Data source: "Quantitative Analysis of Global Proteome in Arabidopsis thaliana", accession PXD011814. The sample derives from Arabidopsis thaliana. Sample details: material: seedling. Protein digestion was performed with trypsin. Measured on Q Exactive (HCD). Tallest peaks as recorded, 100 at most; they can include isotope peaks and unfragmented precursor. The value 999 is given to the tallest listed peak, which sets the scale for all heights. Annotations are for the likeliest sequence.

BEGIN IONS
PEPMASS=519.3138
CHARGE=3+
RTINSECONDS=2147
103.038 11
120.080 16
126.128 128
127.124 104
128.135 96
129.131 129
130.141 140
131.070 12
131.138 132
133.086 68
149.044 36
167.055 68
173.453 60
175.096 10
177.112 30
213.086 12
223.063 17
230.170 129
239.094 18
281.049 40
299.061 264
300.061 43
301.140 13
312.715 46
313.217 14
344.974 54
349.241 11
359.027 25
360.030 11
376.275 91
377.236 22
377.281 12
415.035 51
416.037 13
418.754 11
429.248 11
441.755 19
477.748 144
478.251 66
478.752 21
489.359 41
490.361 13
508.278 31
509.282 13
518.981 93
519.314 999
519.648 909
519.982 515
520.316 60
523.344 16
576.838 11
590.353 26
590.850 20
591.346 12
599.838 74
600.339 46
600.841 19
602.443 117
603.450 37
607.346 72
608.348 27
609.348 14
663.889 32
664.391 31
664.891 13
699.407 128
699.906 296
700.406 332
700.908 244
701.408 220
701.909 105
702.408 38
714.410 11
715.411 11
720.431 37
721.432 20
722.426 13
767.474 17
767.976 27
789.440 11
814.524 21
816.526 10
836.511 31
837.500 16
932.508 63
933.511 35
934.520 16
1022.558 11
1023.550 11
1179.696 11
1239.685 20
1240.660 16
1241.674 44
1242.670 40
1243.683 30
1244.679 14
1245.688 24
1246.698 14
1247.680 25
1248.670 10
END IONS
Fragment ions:
imm F	120.080
reporter	126.128
reporter	127.124
reporter	128.135
reporter	129.131
reporter	130.141
reporter	131.138
cleaved tag	230.170
a_1	349.241
y_1	376.275
b_1	377.236
y_1 iso1	377.281
y_5^2	418.754
y_2	489.359
y_2 iso1	490.361
b_2	508.278
b_2 iso1	509.282
prec^3	519.314
prec^3 iso1	519.648
prec^3 iso2	519.982
prec^3 iso3	520.316
y_8^2	590.353
y_8^2 iso1	590.850
y_8^2 iso2	591.346
y_3	602.443
y_3 iso1	603.450
b_3	607.346
b_3 iso1	608.348
b_3 iso2	609.348
b_4	720.431
b_4 iso1	721.432
y_4-NH3	722.426
y_5	836.511
y_8	1179.696
Possible peptides:
1. (tmt)-FMVIPDILK(tmt) and a sodium ion in place of a proton (+21.982 Da), position not fixed by the fragments: 90%
Observed mass: 1554.920 Da